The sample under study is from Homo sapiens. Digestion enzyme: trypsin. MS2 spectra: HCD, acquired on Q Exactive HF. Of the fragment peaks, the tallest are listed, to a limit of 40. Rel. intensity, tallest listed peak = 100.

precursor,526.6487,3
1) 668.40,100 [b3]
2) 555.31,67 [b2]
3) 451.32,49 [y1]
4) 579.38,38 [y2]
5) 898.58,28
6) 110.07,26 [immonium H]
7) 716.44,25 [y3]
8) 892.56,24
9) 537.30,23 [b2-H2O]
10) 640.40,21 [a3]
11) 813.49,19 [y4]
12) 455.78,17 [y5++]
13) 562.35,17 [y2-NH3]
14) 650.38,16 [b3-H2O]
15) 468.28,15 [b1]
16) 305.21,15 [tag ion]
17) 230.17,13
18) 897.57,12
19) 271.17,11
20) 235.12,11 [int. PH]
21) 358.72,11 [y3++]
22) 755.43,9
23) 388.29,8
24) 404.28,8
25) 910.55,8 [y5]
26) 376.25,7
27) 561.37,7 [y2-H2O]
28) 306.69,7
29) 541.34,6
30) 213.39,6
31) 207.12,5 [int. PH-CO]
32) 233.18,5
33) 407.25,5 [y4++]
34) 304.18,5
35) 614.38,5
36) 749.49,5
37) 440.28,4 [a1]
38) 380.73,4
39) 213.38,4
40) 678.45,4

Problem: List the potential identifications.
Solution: {"(+304.21)-YSLPPHQK(+304.21)": 0.99}